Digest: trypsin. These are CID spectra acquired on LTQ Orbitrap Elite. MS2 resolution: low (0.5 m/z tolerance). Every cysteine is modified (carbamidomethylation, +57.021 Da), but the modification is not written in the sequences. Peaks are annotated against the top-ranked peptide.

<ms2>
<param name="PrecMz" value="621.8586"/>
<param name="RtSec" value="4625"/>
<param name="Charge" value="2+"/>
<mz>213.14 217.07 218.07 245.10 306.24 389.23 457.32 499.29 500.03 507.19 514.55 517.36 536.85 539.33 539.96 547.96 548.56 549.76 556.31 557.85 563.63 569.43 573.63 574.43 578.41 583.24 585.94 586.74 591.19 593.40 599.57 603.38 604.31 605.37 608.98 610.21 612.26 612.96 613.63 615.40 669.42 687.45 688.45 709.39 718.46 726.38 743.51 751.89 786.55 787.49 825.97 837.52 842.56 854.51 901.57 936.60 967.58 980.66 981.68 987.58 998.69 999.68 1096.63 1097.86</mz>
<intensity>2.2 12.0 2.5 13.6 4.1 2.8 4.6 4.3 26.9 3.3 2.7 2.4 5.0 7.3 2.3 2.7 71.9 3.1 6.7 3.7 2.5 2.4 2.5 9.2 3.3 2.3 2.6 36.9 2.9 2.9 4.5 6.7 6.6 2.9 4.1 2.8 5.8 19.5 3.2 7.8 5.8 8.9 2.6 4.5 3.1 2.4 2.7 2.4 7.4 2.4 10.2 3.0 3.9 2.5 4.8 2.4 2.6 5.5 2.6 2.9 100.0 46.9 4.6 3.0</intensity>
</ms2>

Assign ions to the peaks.
ion	m/z
y(9)+	998.69
y(10)++	548.56
y(9)+ isotope	999.68
y(9)++	500.03
precursor-H2O++	612.96
b(2)+	245.10
a(2)+	217.07
y(5)+	574.43
y(6)+	687.45
y(7)+	786.55
b(5)+	556.31
y(9)-H2O+	980.66
y(8)+	901.57
b(10)+	1096.63
b(4)+	457.32
b(8)-NH3+	837.52
y(3)+	389.23
b(9)+	967.58
y(6)+ isotope	688.45
b(8)+	854.51
y(4)+	517.36
b(7)+	726.38
y(7)+ isotope	787.49

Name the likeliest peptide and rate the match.
1. FPPDVIGKLEK [99%]